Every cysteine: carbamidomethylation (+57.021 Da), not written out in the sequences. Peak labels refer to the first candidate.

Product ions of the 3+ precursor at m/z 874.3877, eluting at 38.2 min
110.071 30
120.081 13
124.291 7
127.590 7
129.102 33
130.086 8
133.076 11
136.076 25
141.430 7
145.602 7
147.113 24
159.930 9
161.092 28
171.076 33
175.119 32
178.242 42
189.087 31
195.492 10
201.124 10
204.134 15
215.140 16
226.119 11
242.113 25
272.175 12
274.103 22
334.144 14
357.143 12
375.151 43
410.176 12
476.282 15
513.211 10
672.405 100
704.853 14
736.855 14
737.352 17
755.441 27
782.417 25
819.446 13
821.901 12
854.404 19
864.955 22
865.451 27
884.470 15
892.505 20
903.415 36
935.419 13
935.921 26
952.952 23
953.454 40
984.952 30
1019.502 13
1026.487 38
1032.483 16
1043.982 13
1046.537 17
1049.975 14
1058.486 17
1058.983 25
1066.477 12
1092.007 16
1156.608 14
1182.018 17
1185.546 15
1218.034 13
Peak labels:
110.071,H immonium
120.081,F immonium
136.076,Y immonium
161.092,a2
171.076,b2-H2O
175.119,y1
189.087,b2
242.113,b3-H2O
274.103,int SAD
334.144,int VM[+31.9898]A
357.143,b4-H2O
375.151,b4
410.176,int FVM[+31.9898]
476.282,y4
672.405,y6
704.853,y12-CH4SO²⁺
736.855,y12²⁺
737.352,y12²⁺ isotope
755.441,y7-CH4SO
819.446,y7
892.505,y8-CH4SO
903.415,y15-CH4SO²⁺
935.419,y15²⁺
935.921,y15²⁺ isotope
952.952,y16-CH4SO²⁺
953.454,y16-CH4SO²⁺ isotope
984.952,y16²⁺
1026.487,y17-CH4SO²⁺
1049.975,y17-NH3²⁺
1058.486,y17²⁺
1058.983,y17²⁺ isotope
1156.608,y10-CH4SO
Match: TSADMFVM[+31.9898]AYHDTYHM[+15.9949]PVSITR
ID confidence: about even
Observed mass: 2620.141 Da

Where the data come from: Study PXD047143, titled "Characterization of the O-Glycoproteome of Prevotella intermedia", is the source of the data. The sample was taken from Prevotella intermedia ATCC 25611 = DSM 20706. Sample conditions: strain: ATCC 25611. Digestion: trypsin. Instrument: Orbitrap Fusion Lumos, HCD.